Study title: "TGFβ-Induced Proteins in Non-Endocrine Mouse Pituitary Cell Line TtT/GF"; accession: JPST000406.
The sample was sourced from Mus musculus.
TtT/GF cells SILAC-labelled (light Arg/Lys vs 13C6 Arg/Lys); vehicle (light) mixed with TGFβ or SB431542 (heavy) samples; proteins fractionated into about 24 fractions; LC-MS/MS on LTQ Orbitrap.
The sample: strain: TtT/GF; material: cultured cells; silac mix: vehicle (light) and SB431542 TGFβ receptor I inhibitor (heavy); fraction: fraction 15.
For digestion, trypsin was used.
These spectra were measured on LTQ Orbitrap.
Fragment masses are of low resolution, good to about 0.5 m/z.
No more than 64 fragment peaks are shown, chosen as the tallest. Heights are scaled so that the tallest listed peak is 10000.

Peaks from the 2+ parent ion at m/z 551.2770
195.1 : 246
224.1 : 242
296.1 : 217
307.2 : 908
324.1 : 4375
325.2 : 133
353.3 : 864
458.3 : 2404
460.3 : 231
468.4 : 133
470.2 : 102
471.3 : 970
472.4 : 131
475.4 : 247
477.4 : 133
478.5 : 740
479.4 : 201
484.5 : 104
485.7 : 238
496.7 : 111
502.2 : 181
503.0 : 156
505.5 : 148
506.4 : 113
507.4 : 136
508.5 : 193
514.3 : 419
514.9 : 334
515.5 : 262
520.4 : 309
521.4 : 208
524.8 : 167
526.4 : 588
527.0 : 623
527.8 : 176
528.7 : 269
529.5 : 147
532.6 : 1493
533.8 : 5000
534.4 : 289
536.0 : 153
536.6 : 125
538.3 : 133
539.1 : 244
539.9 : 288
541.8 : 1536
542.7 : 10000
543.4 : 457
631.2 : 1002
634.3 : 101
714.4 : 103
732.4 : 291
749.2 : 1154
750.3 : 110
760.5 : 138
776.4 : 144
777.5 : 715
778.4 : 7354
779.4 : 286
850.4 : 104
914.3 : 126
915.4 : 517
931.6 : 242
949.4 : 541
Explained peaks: y3 353.3 | y5 631.2 | y6 778.4 | y7 915.4 | y7++ 458.3 | b2 324.1 | b3 471.3 | b5 749.2 | b7 949.4 | a2 296.1 | y5-H2O++ or b2-NH3 307.2 | prec-H2O++ 542.7 | b3 isotope 472.4 | b5 isotope 750.3 | y6 isotope 779.4
Candidate: WHFYDTVK(+6.02) [high, 99%]
Modified residues: a heavy SILAC label on K8; Molecular formula: C48[13C]6H70N12O13; Monoisotopic mass: 1100.5387 Da; Error: +0.7 ppm; Matched intensity: 62%; Bond coverage: 5 of 7; Species: Mus musculus; Stretches of unproven order: Y4-D5, T6-V7